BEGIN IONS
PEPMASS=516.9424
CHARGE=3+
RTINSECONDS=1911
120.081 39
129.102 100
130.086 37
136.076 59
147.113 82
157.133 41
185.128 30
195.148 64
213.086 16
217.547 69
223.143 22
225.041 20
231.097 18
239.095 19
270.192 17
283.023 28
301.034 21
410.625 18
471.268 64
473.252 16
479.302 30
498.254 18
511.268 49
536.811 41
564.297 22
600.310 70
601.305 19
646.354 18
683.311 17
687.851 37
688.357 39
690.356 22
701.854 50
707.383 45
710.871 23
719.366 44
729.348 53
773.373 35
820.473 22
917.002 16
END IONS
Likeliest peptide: RLSNEELERFQK [0.99]
Modifications: none
Chemical formula: C66H109N21O22
Theoretical neutral mass: 1547.8056 Da
Precursor mass error: -0.2 ppm
Explained intensity: 52%
Measured neutral mass: 1547.805 Da
Fragment annotation: 129.102 -> y1-H2O; 147.113 -> y1; 600.310 -> b5; 471.268 -> b4; 729.348 -> b6; 701.854 -> b11 2+; 511.268 -> p-NH3 3+; 707.383 -> y5; 688.357 -> y11-H2O 2+ M+1; 120.081 -> imm(F); 687.851 -> y11-H2O 2+; 130.086 -> y1-NH3; 690.356 -> y5-NH3; 564.297 -> b9 2+; 820.473 -> y6; 270.192 -> b2

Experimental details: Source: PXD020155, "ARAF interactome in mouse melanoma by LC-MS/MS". The material is from Mus musculus. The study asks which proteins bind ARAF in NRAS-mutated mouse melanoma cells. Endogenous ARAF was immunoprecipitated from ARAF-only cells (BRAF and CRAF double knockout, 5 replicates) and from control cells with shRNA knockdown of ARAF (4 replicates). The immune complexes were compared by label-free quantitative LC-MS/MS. Experimental condition: strain: NRAS-mutated mouse melanoma cells; material: cultured melanoma cells; medium: HAM F-12 with 10% fetal bovine serum; extract: anti-ARAF immunoprecipitation, on-bead tryptic digest. Proteolytic enzyme: trypsin. These are HCD spectra acquired on Q Exactive HF-X.